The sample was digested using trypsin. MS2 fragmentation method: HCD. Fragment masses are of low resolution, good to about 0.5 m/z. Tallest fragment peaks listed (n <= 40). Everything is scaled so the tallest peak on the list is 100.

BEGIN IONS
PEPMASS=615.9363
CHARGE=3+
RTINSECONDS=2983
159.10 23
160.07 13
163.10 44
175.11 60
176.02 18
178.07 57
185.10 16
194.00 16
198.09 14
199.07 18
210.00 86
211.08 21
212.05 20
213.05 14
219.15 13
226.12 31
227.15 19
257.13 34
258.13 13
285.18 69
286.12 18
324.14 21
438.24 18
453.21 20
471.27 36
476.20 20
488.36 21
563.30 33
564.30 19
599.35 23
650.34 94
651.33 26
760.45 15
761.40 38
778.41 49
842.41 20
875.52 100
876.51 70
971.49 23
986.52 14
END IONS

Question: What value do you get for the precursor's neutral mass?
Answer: 1844.787 Da, where the mass equals 3 times (m/z − 1.00728).

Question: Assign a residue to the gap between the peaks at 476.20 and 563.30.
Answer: Spacing 87.10 -> serine (S), residue mass 87.03.

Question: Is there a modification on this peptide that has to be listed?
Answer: Negative.

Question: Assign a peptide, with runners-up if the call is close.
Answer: HFWQQDEPQSSWDR
How sure: 0.99

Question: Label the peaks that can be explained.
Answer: 159.10 -> Imm-W, 175.11 -> y1, 257.13 -> a2, 285.18 -> b2, 438.24 -> y7^2+, 453.21 -> b3-H2O, 471.27 -> b3, 476.20 -> y3, 563.30 -> y4, 599.35 -> b4, 650.34 -> y5, 651.33 -> y5 isotope, 760.45 -> y6-H2O, 761.40 -> y6-NH3, 778.41 -> y6, 842.41 -> b6, 875.52 -> y7, 876.51 -> y7 isotope, 971.49 -> b7, 986.52 -> y8-H2O